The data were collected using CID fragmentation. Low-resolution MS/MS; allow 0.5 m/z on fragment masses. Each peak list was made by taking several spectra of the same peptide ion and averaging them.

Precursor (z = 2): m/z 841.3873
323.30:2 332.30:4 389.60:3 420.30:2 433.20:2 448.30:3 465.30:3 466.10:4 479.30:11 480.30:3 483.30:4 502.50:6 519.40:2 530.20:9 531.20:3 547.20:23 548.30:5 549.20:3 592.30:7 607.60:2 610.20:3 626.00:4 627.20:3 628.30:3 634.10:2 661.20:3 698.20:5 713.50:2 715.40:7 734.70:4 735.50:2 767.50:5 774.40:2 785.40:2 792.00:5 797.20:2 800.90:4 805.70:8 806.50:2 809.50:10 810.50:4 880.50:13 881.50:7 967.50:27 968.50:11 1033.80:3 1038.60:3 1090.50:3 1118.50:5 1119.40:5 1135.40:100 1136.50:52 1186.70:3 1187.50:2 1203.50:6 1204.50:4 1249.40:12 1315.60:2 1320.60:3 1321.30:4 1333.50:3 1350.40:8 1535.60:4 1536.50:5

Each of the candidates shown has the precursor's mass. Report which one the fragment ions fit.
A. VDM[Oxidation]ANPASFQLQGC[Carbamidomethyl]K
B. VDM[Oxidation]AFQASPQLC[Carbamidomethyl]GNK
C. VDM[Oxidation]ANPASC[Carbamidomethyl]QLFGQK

Option: C; peptide: VDM[Oxidation]ANPASC[Carbamidomethyl]QLFGQK. Match counts for b and y ions: 14 for A, 8 for B and 20 for C.

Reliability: 99%
Peak assignments:
* 332.30 = y3+
* 433.20 = b4+
* 479.30 = y4+
* 480.30 = y4+ isotope
* 530.20 = b5-NH3+
* 531.20 = b5-NH3+ isotope
* 547.20 = b5+
* 548.30 = b5+ isotope
* 592.30 = y5+
* 698.20 = b7-NH3+
* 715.40 = b7+
* 774.40 = a8+
* 785.40 = b8-NH3+
* 792.00 = y14++
* 880.50 = y7+
* 881.50 = y7+ isotope
* 967.50 = y8+
* 968.50 = y8+ isotope
* 1038.60 = y9+
* 1090.50 = b10+
* 1118.50 = y10-NH3+
* 1135.40 = y10+
* 1136.50 = y10+ isotope
* 1203.50 = b11+
* 1204.50 = b11+ isotope
* 1249.40 = y11+
* 1320.60 = y12+
* 1333.50 = b12-NH3+
* 1350.40 = b12+
* 1535.60 = b14+